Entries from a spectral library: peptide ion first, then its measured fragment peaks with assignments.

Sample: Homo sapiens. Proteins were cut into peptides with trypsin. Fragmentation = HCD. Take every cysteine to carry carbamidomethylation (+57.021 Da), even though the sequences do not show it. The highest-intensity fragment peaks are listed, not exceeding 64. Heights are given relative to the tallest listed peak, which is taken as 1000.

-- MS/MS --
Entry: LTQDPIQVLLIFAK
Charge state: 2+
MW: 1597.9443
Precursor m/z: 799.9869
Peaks
{101.071, 344} [imm(Q)]
{119.081, 101}
{120.081, 365} [imm(F)]
{130.087, 106} [y(1)-NH3]
{136.076, 144}
{137.077, 107}
{147.113, 354} [y(1)]
{156.958, 110}
{183.148, 218}
{197.129, 246} [b(2)-H2O]
{213.161, 105} [int VL]
{214.296, 131}
{215.139, 186} [b(2)]
{218.150, 169} [y(2)]
{220.700, 106}
{244.092, 755} [int QD]
{263.106, 108}
{325.188, 181} [b(3)-H2O]
{332.127, 205}
{339.204, 142} [int PIQ]
{345.141, 191} [int TQD]
{365.220, 257} [y(3)]
{406.170, 111}
{438.276, 122}
{443.502, 121}
{445.209, 134}
{458.221, 178} [b(4)]
{491.957, 141}
{571.365, 150} [y(10) 2+]
{591.389, 125} [y(5)]
{664.436, 182} [int PIQVLL]
{683.911, 437} [y(12)-H2O 2+]
{803.543, 178} [y(7)]
{892.525, 156}
{986.583, 244}
{993.543, 149}
{1012.576, 140}
{1044.659, 155}
{1141.741, 1000} [y(10)]
{1142.723, 693}
{1256.745, 499} [y(11)]
Posterior probability: 99%